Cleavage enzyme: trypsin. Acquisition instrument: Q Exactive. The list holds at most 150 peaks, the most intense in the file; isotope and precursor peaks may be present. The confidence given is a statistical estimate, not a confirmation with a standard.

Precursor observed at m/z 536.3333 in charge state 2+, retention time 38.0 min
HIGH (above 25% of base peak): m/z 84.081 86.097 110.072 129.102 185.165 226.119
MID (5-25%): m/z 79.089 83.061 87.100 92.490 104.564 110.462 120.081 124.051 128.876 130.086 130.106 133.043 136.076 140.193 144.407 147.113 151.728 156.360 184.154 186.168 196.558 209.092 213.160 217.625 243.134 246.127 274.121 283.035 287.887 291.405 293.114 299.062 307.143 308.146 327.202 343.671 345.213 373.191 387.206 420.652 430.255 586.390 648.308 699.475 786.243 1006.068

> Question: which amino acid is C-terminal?
Lysine, symbol K.

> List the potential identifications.
IVC(+57.02)LLKPTK (very high)

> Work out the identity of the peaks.
y1	147.11
y3	345.21
y5	586.39
y6	699.48
y7²⁺	430.26
b2	213.16
b3	373.19
y1-H2O	129.10
y1-NH3	130.09
y3-H2O	327.20
a2	185.17
int(C(+57.02)LL)	387.21
imm K-NH3	84.08
imm L/I	86.10
imm C(cam)	133.04
imm L/I M+1	87.10
y1-H2O M+1	130.11
a2 M+1	186.17

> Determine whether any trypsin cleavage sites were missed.
No missed cleavages.

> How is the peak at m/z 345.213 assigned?
For m/z 345.213, the assignment is y3: the last 3 residues (PTK), charge 1+.

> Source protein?
Cellular retinoic acid-binding protein 1 (rbp5, A0A671WK85), residues 34 to 42.